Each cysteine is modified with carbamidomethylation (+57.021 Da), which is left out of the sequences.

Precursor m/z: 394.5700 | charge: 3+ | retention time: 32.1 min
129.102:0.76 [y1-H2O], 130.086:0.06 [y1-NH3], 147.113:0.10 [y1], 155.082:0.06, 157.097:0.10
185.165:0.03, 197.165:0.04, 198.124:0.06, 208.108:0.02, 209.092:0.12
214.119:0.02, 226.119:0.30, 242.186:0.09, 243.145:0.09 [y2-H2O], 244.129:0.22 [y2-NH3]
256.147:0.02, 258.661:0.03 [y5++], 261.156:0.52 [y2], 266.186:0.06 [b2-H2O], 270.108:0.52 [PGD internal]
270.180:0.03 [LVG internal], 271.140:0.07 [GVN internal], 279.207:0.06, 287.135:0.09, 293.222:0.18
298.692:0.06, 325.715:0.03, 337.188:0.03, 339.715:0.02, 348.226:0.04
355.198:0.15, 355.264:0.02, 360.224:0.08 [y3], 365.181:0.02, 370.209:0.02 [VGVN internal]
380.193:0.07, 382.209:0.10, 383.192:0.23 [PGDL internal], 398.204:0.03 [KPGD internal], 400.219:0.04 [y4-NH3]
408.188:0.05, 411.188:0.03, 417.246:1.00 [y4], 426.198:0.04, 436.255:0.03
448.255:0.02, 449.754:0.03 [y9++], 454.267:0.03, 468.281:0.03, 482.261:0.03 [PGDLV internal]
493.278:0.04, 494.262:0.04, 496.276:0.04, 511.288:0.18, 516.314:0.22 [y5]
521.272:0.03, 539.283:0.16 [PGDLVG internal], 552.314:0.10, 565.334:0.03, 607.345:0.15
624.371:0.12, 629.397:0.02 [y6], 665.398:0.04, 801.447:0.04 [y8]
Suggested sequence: (ac)-LKPGDLVGVNK
Match confidence: confident, 99%
Calculated mass: 1180.6816 Da | Matched intensity: 61% | Bond coverage: 8 of 10 | Protein match: 26S proteasome regulatory subunit 6A (PSMC3, P17980) | Protein positions: 145-155 | Precursor neutral mass: 1180.688 Da | Stretches of unproven order: L1-K2, G4-D5

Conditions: The sample analysed here came from Homo sapiens. Proteins were proteolysed with trypsin. Ion dissociation was performed by HCD.